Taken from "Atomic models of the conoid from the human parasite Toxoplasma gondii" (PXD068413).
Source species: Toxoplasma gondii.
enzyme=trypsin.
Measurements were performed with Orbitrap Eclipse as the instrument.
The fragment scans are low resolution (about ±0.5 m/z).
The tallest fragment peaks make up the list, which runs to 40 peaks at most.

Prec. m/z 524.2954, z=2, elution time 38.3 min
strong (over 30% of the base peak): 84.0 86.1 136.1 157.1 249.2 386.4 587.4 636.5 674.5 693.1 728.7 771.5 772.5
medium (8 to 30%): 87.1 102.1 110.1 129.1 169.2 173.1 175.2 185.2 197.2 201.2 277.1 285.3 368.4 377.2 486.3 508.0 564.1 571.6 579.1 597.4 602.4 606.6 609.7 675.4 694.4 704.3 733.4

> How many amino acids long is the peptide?
Peptide length = 9 residues.

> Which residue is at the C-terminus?
Residue: arginine (R).

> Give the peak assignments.
175.2 (y1), 486.3 (y4), 587.4 (y5), 674.5 (y6), 771.5 (y7), 386.4 (y7^2), 277.1 (b2), 157.1 (y1-H2O), 249.2 (a2), 136.1 (imm. Y), 675.4 (y6+i), 772.5 (y7+i)

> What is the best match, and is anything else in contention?
LYPSTTLPR (99%)